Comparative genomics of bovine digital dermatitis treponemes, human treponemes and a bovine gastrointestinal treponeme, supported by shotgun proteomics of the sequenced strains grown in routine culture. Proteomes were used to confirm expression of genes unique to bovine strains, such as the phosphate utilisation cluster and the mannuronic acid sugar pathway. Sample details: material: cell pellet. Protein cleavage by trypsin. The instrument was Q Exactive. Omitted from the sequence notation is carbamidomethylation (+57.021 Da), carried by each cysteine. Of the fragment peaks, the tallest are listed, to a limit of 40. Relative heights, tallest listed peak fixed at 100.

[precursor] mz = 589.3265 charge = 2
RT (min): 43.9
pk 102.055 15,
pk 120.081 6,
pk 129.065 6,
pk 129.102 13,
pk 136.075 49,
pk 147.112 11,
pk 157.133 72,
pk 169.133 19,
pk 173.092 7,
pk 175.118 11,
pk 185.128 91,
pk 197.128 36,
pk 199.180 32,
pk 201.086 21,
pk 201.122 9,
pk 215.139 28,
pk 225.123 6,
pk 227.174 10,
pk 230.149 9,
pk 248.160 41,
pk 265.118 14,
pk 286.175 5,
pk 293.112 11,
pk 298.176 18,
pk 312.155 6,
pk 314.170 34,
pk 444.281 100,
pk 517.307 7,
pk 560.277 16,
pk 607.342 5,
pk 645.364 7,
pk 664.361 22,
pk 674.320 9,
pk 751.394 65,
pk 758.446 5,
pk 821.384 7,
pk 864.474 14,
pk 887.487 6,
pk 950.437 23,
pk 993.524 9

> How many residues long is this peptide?
A total of 11 residues.

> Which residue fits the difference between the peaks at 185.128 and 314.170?
Peak-to-peak difference 129.042; matches glutamate (E), residue mass 129.043.

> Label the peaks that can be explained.
y_1: 147.11
y_2: 248.16
y_4: 444.28
y_5: 607.34
y_6: 664.36
y_7: 751.39
y_8: 864.47
y_9: 993.52
b_2: 185.13
b_3: 314.17
y_1-H2O: 129.10
y_2-H2O: 230.15
a_2: 157.13
a_3: 286.18
internal PV-CO: 169.13
internal AE-CO: 173.09
internal PV: 197.13
internal AE: 201.09
internal IS: 201.12
internal PVT: 298.18
immonium E: 102.06
immonium Y: 136.08

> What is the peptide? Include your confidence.
LAEISGYPVTK
Estimated confidence: secure
Further peaks fit a co-eluting peptide: YEELQITAGR (2+), giving y_1 175.12, b_2 293.11, y_5 517.31, y_6 645.36, y_7 758.45, y_8 887.49